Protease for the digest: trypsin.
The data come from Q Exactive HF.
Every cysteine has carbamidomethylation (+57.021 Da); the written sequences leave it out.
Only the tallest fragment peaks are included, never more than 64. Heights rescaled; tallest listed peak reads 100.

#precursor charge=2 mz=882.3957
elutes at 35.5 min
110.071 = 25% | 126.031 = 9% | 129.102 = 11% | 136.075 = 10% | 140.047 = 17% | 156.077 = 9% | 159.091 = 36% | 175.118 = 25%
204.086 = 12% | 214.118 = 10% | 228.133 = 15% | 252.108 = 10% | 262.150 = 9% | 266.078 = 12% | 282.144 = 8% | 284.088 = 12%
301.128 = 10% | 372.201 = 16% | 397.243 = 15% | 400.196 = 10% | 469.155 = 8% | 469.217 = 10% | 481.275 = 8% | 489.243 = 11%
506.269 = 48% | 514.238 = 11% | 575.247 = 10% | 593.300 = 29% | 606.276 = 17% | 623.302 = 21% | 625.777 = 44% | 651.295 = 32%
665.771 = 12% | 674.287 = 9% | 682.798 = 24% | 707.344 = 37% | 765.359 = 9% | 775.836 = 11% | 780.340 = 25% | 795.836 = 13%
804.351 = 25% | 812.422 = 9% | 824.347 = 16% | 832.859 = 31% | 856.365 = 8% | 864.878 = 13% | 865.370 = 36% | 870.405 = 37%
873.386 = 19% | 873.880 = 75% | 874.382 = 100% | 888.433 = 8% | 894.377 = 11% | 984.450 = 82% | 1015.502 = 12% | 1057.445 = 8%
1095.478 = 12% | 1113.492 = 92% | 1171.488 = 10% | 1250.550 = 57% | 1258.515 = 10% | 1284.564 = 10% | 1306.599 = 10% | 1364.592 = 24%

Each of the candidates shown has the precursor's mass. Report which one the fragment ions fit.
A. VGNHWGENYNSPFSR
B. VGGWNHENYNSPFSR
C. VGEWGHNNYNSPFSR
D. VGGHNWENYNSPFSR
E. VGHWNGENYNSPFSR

Answer B: VGGWNHENYNSPFSR. b and y ions matched: 16 for A, 24 for B, 14 for C, 18 for D and 17 for E.

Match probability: 0.99
Annotation:
y1 175.118
y2 262.150
y4 506.269
y5 593.300
y6 707.344
y7 870.405
y8 984.450
y9 1113.492
y10 1250.550
y10 2+ 625.777
y11 1364.592
y11 2+ 682.798
y12 2+ 775.836
y13 2+ 804.351
y14 2+ 832.859
b3 214.118
b4 400.196
b5 514.238
b6 651.295
b7 780.340
b8 894.377
b9 1057.445
b10 1171.488
b11 1258.515
y4-NH3 489.243
y9-H2O 1095.478
y11-NH3 2+ 674.287
y13-NH3 2+ 795.836
y14-NH3 2+ 824.347
a2 129.102
a4 372.201
a6 623.302
prec-H2O 2+ 873.386
prec-NH3 2+ 873.880
internal NH 252.108
internal WN 301.128
Imm-H 110.071
Imm-Y 136.075
Imm-W 159.091
prec-NH3 2+ isotope 874.382